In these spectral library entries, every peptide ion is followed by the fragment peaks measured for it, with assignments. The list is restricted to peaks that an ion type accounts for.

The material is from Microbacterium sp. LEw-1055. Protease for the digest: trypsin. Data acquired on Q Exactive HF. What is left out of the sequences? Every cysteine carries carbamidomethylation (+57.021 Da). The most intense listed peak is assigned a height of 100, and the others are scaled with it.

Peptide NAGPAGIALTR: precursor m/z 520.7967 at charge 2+
x=86.097 y=13 imm L/I, x=87.056 y=14 a1, x=127.087 y=30 GP-CO internal
x=141.102 y=21 PA-CO internal, x=155.081 y=34 GP internal, x=158.093 y=90 a2
x=169.061 y=48 b2-NH3, x=169.096 y=8 PA internal, x=175.118 y=29 y1
x=186.088 y=100 b2, x=226.082 y=14 b3-NH3, x=226.119 y=33 AGP internal
x=243.107 y=12 b3, x=276.166 y=6 y2, x=339.202 y=5 PAGI internal
x=389.249 y=15 y3, x=460.288 y=56 y4, x=573.368 y=16 y5
x=630.394 y=80 y6, x=701.433 y=34 y7, x=798.485 y=33 y8
x=855.509 y=45 y9
Assignment confidence: almost certain, 99%